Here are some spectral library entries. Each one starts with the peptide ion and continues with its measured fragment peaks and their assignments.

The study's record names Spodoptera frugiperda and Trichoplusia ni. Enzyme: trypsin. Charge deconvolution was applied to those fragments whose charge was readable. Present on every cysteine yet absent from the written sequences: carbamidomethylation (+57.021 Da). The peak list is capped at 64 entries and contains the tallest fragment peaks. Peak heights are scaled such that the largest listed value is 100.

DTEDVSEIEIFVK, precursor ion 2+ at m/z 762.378
120.08; 10 imm. F
127.22; 6
144.07; 8
147.11; 11 y1
166.31; 7
168.95; 7
174.83; 7
178.24; 33
189.09; 35 a2
199.07; 36 b2-H2O
203.06; 7
217.08; 37 b2
245.08; 13 int. ED
275.76; 8
299.06; 10
327.41; 8
328.11; 37 b3-H2O
391.16; 11
393.25; 17 y3
404.65; 8
422.41; 11
443.15; 12 b4-H2O
459.21; 11
461.15; 56 b4
506.33; 14 y4
572.30; 11
669.79; 12
695.83; 9
708.41; 12
748.47; 28 y6
755.09; 9
877.50; 13 y7
964.54; 100 y8
1063.61; 16 y9
1178.62; 15 y10
1179.67; 10
Posterior probability: 99%

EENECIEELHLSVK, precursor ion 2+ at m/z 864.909
140.37; 20
147.11; 43 y1
158.69; 24
207.53; 25
232.14; 32
241.08; 27 b2-H2O
329.39; 28
333.22; 29 y3
355.13; 58 b3-H2O
583.36; 59 y5
659.25; 30
807.41; 57
825.47; 36 y7
954.52; 100 y8
1067.62; 42 y9
1227.64; 79 y10
Posterior probability: 99%

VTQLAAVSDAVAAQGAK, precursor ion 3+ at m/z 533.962
143.12; 5 int. AV-CO
147.11; 3 y1
155.08; 4
171.11; 5 int. AV
173.13; 5 a2
175.12; 8
183.15; 8
201.12; 5 b2
203.07; 6 int. SD
211.14; 9
230.11; 4 int. TQ
242.15; 3 int. QL
256.16; 3
268.17; 20
271.18; 4
274.10; 6 int. SDA
275.17; 11 y3
288.20; 4
311.17; 7 b3-H2O
327.16; 7
329.18; 5 b3
342.21; 3
343.20; 4 int. TQL
353.25; 9
373.17; 4 int. AVSD
381.25; 11
386.20; 5 y4-NH3
403.23; 10 y4
411.24; 4
428.26; 13
438.27; 5
442.27; 5 b4
467.27; 3
468.28; 4
474.27; 31 y5
476.78; 15
485.27; 4
513.30; 11 b5
521.31; 6
539.32; 8
545.31; 100 y6
556.35; 3 a6
566.33; 6 b6-H2O
567.32; 8 b6-NH3
584.34; 30 b6
620.38; 3
628.38; 7
644.37; 42 y7
666.39; 3
683.41; 13 b7
685.40; 45
715.41; 18 y8
763.46; 3
769.44; 4
798.49; 6
830.44; 18 y9
855.51; 30
857.49; 3
885.47; 7 b9
912.53; 10
917.47; 29 y10
953.56; 24
956.50; 9 b10
1048.64; 7
Posterior probability: 99%

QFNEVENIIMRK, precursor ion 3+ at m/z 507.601
120.08; 19 imm. F
129.09; 5
129.10; 100 y1-H2O
130.09; 15 y1-NH3
147.11; 37 y1
147.41; 22
147.42; 6
157.13; 7
169.10; 8
185.16; 26
186.12; 29
199.18; 6
201.12; 7
219.15; 5
226.08; 5
231.11; 39
232.11; 7
242.19; 6
244.09; 17
248.14; 7 a2
260.20; 69
274.17; 7 y4(2+)
297.16; 7
315.17; 6
373.15; 7 b3-NH3
387.73; 7 y6(2+)
419.24; 16
434.25; 34 y3
443.25; 6 y7-H2O(2+)
452.26; 6 y7(2+)
452.75; 6
475.59; 7
490.23; 9
491.21; 8
501.21; 31 b4-H2O
502.29; 6
540.31; 6
547.34; 87 y4
557.32; 5 y9-H2O(2+)
595.82; 5
600.28; 25 b5-H2O
604.84; 6
605.32; 5
660.44; 8 y5
660.86; 7
729.32; 17 b6-H2O
757.40; 6
774.47; 37 y6
801.47; 39
811.44; 6
820.43; 8
830.48; 7
843.37; 18 b7-H2O
844.36; 9 b7-NH3
903.51; 30 y7
909.52; 6
949.48; 6
1002.57; 8 y8
1078.52; 38
1165.57; 16
1211.64; 11
1245.65; 17 y10
1263.62; 40
1337.71; 18
Posterior probability: 99%

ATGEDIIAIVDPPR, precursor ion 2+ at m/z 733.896
145.10; 2 a2
159.08; 1 int. TG
173.09; 6 b2
175.12; 9 y1
178.21; 2
187.07; 3 int. GE
201.12; 1 int. DI-CO
212.10; 5 b3-H2O
229.12; 1 int. DI
288.12; 1 int. TGE
302.10; 6 int. GED
331.16; 2 a4
342.20; 1
351.21; 3 y3-H2O
352.20; 3 y3-NH3
359.16; 2 b4
369.22; 100 y3
403.15; 6 int. TGED
413.24; 1 int. DIIA
415.18; 3 int. GEDI
438.16; 1
456.17; 4 b5-H2O
474.18; 8 b5
484.25; 3 y4
516.23; 1
541.26; 1
542.24; 2
551.25; 1
559.27; 5 a6
569.26; 6 b6-H2O
583.32; 8 y5
587.27; 7 b6
633.33; 5
658.30; 2
682.34; 3 b7-H2O
696.41; 12 y6
700.34; 2
753.37; 3 b8-H2O
767.44; 39 y7
771.39; 1 b8
880.53; 45 y8
993.61; 10 y9
1108.65; 8 y10
1149.53; 1
1294.70; 7 y12
Posterior probability: 99%

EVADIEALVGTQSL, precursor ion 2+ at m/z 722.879
120.08; 26
129.10; 11
132.10; 33 y1
141.07; 12 int. GT-H2O
147.11; 9
147.42; 10
159.08; 9 int. GT
173.13; 31
175.12; 9
178.21; 22
182.06; 9
183.11; 26
191.05; 11
198.09; 9
201.12; 100 a2
211.11; 9 b2-H2O
212.10; 11 int. TQ-H2O
219.13; 50 y2
229.12; 35 b2
230.12; 13 int. TQ
240.13; 12
244.17; 9
248.18; 12
254.15; 9
269.13; 14
282.15; 12 b3-H2O
300.16; 10 b3
302.12; 15
311.17; 12
314.17; 27 int. IEA
329.14; 11
329.18; 29 y3-H2O
347.19; 14 y3
356.16; 9
358.21; 10
368.19; 9
374.17; 27 int. GTQS
397.17; 53 b4-H2O
413.24; 10 int. EALV
415.18; 26 b4
429.20; 32 int. ADIE
469.24; 13
487.25; 39 y5-H2O
500.23; 15
524.27; 10
528.26; 11 b5
542.28; 9
599.31; 9
613.32; 33
639.30; 10 b6-H2O
695.40; 13
712.39; 13
728.35; 36 b7
798.46; 12
823.42; 14 b8-H2O
841.43; 38 b8
863.49; 33
869.48; 28
920.48; 9
940.51; 10 b9
988.51; 19
1063.58; 27
1099.54; 57
1255.64; 43
Posterior probability: 99%